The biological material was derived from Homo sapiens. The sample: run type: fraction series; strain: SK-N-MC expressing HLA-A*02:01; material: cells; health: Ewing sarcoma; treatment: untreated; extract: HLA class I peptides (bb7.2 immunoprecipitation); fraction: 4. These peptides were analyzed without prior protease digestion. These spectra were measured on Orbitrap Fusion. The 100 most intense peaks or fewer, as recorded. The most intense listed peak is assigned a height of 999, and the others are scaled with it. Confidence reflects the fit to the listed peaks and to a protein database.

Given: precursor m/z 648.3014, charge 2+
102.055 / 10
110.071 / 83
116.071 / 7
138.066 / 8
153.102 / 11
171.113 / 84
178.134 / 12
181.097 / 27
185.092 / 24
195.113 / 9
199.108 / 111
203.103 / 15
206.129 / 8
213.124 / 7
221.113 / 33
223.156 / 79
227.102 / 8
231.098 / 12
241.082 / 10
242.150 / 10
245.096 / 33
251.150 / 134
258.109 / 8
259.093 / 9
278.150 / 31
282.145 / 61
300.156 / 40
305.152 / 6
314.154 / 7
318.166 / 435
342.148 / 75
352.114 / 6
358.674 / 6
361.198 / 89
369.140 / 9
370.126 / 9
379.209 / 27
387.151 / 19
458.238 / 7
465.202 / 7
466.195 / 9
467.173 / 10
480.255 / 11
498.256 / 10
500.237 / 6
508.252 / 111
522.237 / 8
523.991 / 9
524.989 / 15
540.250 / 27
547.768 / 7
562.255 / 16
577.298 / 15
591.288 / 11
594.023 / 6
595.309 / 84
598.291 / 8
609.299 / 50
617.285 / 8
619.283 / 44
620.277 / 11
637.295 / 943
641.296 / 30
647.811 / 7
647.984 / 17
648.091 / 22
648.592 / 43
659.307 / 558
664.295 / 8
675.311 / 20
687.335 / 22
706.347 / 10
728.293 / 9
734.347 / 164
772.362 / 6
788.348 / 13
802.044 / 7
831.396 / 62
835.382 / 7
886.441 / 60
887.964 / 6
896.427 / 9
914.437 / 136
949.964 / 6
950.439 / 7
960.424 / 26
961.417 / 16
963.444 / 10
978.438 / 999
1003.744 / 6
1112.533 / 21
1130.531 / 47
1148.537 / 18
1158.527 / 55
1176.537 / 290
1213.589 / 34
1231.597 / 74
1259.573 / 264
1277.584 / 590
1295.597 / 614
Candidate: HLQEEPPM[+15.9949]PTT, confident, 99%
Chemical formula: C55H86N14O20S; Calculated monoisotopic mass: 1294.5864 Da; Error: +1.5 ppm; Bonds covered: 10 of 10; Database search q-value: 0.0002; Protein match: Inositol-3-phosphate synthase 1 (ISYNA1, Q9NPH2); Residues: 548-558; Precursor neutral mass: 1294.588 Da; Stretches of unproven order: none
Peaks accounted for: 102.055 [y1-H2O], 110.071 [imm(H)], 171.113 [int(PT-CO)], 181.097 [int(PT-H2O)], 195.113 [int(PP)], 199.108 [int(PT)], 203.103 [y2-H2O], 221.113 [y2], 223.156 [a2], 227.102 [int(EP)], 231.098 [int(EE-CO)], 241.082 [int(EE-H2O)], 242.150 [int(LQ)], 245.096 [int(PM[+15.9949])], 251.150 [b2], 258.109 [int(QE)], 259.093 [int(EE)], 300.156 [y3-H2O], 318.166 [y3], 342.148 [int(PPM[+15.9949])], 358.674 [b6-H2O++], 361.198 [b3-H2O], 369.140 [int(QEE-H2O)], 379.209 [b3], 387.151 [int(QEE)], 465.202 [y4], 480.255 [a4], 498.256 [y5-CH4SO], 500.237 [int(LQEE)], 508.252 [b4], 540.250 [int(PPM[+15.9949]PT)], 562.255 [y5], 595.309 [y6-CH4SO], 609.299 [a5], 619.283 [b5-H2O], 637.295 [b5], 641.296 [y6-H2O], 659.307 [y6], 734.347 [b6], 788.348 [y7], 831.396 [b7], 914.437 [b8-CH4SO], 950.439 [a8], 960.424 [b8-H2O], 978.438 [b8], 1112.533 [b10-CH4SO], 1148.537 [a10], 1158.527 [y10], 1176.537 [b10], 1295.597 [prec]